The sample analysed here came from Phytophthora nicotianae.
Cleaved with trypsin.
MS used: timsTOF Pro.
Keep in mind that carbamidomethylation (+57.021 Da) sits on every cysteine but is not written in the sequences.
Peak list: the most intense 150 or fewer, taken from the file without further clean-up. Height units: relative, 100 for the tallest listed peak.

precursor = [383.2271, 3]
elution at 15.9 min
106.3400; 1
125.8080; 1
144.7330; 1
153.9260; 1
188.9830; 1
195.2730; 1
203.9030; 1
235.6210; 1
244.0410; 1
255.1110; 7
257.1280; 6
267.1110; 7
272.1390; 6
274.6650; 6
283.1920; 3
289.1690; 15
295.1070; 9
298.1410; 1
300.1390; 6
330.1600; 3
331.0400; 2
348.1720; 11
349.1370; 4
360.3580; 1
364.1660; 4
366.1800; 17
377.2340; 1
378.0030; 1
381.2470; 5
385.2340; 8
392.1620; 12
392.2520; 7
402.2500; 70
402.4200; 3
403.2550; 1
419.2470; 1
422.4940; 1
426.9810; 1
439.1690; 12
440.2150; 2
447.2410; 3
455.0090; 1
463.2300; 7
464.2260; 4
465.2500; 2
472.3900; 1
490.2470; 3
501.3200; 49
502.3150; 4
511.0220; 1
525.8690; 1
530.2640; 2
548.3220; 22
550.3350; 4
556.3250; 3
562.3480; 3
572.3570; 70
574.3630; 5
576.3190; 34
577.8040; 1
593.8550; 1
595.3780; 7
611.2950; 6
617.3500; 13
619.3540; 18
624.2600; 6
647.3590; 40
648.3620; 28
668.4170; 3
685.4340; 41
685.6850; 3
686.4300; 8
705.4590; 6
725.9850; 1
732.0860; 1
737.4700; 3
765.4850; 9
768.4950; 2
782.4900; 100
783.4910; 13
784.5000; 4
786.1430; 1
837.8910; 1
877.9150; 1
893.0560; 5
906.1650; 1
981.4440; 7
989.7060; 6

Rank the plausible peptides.
* VEHPLAVLNR [99%]

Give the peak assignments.
267.1110 → int EH
272.1390 → y2-17
289.1690 → y2
348.1720 → b3-18
364.1660 → int EHP
366.1800 → b3
402.2500 → y3
403.2550 → y3 M+1
419.2470 → int HPLA
463.2300 → b4
501.3200 → y4
548.3220 → a5
572.3570 → y5
576.3190 → b5
647.3590 → b6
648.3620 → b6 M+1
668.4170 → y6-17
685.4340 → y6
782.4900 → y7
783.4910 → y7 M+1
784.5000 → y7 M+2

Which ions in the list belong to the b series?
b3, b4, b5 and b6.

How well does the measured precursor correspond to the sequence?
That is an error of +7.4 ppm, since the calculated m/z is 383.2243.

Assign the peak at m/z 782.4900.
For m/z 782.4900, the assignment is y7: the last 7 residues (PLAVLNR), charge 1+.